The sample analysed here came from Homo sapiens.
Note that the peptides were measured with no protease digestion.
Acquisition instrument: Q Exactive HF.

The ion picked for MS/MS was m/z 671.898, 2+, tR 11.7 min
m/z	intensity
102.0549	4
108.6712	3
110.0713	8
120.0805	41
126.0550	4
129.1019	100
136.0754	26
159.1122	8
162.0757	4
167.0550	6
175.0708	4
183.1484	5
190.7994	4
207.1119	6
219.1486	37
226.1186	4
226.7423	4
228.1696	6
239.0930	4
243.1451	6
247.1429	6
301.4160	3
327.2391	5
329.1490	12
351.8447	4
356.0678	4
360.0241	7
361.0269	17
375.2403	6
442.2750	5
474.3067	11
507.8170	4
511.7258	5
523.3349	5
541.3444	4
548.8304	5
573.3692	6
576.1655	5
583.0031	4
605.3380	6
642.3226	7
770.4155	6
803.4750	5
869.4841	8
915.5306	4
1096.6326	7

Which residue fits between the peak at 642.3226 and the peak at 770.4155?
The match is lysine (K): gap 128.0929, residue mass 128.0950.

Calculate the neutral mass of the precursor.
It is 1341.781 Da, since (m/z − 1.00728) × 2 gives that value.

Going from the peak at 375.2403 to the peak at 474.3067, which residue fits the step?
A difference of 99.0664 is observed; it matches valine (V), residue mass 99.0684.

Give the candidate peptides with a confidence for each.
* FVKVVKNKAYF (prob. 98%)

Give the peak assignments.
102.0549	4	none
108.6712	3	none
110.0713	8	none
120.0805	41	F immonium
126.0550	4	none
129.1019	100	none
136.0754	26	Y immonium
159.1122	8	none
162.0757	4	none
167.0550	6	none
175.0708	4	none
183.1484	5	none
190.7994	4	none
207.1119	6	none
219.1486	37	a2+
226.1186	4	none
226.7423	4	none
228.1696	6	internal VK
239.0930	4	none
243.1451	6	internal KN
247.1429	6	b2+
301.4160	3	none
327.2391	5	internal VKV
329.1490	12	y2+
351.8447	4	none
356.0678	4	none
360.0241	7	none
361.0269	17	none
375.2403	6	b3+
442.2750	5	internal KNKA
474.3067	11	b4+
507.8170	4	b9++
511.7258	5	none
523.3349	5	none
541.3444	4	none
548.8304	5	y9++
573.3692	6	b5+
576.1655	5	none
583.0031	4	none
605.3380	6	none
642.3226	7	y5+
770.4155	6	y6+
803.4750	5	none
869.4841	8	y7+
915.5306	4	none
1096.6326	7	y9+

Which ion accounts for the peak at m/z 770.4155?
You are looking at y6+ at m/z 770.4155, which corresponds to the last 6 residues (KNKAYF), charge 1+.